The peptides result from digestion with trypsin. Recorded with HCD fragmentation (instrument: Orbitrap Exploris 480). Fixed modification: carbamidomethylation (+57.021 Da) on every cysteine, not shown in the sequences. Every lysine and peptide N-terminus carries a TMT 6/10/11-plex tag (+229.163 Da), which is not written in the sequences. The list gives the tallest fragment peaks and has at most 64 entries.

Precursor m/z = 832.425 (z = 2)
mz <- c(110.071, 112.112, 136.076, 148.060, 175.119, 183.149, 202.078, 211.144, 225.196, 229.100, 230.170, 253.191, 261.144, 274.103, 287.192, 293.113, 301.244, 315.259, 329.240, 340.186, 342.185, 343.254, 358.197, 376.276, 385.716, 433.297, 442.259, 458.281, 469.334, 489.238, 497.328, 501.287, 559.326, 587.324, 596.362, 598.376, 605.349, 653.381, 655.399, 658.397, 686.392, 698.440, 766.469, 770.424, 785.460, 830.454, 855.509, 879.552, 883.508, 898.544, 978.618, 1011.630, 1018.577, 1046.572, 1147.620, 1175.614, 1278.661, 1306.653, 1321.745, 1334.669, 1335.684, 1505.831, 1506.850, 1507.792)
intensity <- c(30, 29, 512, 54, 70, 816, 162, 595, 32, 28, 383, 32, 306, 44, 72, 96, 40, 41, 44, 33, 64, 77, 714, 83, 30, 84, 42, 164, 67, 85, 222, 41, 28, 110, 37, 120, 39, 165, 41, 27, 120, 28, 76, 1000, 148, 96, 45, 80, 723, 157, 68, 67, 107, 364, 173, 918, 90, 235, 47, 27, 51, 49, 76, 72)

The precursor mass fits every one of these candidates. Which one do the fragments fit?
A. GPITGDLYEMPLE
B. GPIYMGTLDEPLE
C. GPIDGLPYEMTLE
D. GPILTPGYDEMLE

A, namely GPITGDLYEMPLE.

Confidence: 99%
Fragment matches:
ion	m/z
imm Y	136.076
y1	148.060
PI-CO internal	183.149
PI internal	211.144
MP internal	229.100
intact tag	230.170
y2	261.144
TGD internal	274.103
b1	287.192
YE internal	293.113
y3-H2O	340.186
MPL internal	342.185
y3	358.197
a3	469.334
y4	489.238
b3	497.328
b4	598.376
b5	655.399
b6	770.424
a7	855.509
b7	883.508
a8	1018.577
b8	1046.572
a9	1147.620
b9	1175.614
a10	1278.661
b10	1306.653